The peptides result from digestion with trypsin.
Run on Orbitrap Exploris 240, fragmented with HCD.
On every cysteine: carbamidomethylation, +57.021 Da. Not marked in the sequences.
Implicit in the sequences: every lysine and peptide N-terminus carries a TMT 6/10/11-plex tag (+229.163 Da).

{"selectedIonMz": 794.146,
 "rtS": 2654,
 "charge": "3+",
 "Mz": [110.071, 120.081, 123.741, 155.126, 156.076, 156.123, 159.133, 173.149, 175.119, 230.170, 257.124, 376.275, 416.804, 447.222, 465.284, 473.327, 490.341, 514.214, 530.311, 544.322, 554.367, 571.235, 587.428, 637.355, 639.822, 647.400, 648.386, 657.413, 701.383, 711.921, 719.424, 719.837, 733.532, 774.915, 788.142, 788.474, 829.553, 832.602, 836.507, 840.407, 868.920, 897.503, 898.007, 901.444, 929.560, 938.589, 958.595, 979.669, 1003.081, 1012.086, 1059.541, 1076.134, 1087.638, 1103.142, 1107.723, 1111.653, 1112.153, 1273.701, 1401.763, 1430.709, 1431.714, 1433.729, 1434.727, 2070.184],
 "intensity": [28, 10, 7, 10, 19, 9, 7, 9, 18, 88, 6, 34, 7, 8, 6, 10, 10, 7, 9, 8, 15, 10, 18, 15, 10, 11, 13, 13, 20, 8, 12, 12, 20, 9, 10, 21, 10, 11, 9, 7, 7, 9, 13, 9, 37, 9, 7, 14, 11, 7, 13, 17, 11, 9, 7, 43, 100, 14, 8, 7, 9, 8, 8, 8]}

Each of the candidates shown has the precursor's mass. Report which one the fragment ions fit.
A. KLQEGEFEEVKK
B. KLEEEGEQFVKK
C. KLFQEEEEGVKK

The answer is B. b and y ion matches: 8 for A, 22 for B and 8 for C.

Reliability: confident, 99%
Explained peaks: 120.081 [immonium F], 230.170 [intact tag], 376.275 [y1], 416.804 [y3++], 490.341 [y4++], 544.322 [b5++], 554.367 [y5++], 587.428 [b1], 637.355 [b7++], 647.400 [y7++], 701.383 [b8++], 711.921 [y8++], 733.532 [y2], 774.915 [b9++], 788.142 [precursor-H2O+++], 788.474 [precursor-NH3+++], 829.553 [b3], 832.602 [y3], 897.503 [y11++], 898.007 [y11++ iso1], 958.595 [b4], 979.669 [y4], 1003.081 [b11++], 1087.638 [b5], 1107.723 [y5], 1273.701 [b7], 1401.763 [b8]